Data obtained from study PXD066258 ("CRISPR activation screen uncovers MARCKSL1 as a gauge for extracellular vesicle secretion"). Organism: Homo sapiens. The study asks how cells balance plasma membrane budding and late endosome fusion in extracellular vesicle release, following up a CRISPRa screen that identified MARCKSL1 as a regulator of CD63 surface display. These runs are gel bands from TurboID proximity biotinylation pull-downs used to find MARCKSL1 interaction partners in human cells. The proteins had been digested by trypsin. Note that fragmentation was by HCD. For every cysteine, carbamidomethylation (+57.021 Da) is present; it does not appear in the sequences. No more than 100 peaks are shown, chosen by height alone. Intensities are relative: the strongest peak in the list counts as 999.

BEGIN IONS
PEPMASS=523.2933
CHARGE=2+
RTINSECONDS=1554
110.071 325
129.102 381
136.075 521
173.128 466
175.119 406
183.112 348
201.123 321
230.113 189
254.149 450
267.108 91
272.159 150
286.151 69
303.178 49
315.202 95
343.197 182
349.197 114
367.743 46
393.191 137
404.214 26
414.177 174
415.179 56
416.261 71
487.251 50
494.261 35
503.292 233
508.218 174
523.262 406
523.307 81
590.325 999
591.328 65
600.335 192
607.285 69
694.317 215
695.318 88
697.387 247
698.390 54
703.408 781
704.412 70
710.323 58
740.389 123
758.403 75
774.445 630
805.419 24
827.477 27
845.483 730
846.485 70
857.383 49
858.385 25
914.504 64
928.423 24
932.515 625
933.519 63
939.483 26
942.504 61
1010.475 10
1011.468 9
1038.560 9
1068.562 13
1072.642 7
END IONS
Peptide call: LSAALSSLQR 90%
Modified residues: none
Formula: C44H80N14O15
Calculated monoisotopic mass: 1044.5928 Da
Intensity explained: 64%
Bonds covered: 9 of 9
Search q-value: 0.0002
Source protein: Calmodulin-regulated spectrin-associated protein 3 (CAMSAP3, Q9P1Y5)
Residues: 706-715
Protein's organism: Homo sapiens
Measured neutral mass: 1044.572 Da
Order not shown by the fragments: none
Identified fragments: 590.33 [y5], 703.41 [y6], 845.48 [y8], 774.45 [y7], 932.52 [y9], 173.13 [a2], 254.15 [b3-H2O], 175.12 [y1], 183.11 [b2-H2O], 201.12 [b2], 503.29 [y4], 230.11 [int(SAA)], 343.20 [b4], 272.16 [b3], 315.20 [a4], 416.26 [y3], 846.49 [y8 13C], 704.41 [y6 13C], 286.15 [y2-NH3], 591.33 [y5 13C], 914.50 [y9-H2O], 933.52 [y9 13C], 303.18 [y2], 827.48 [y8-H2O]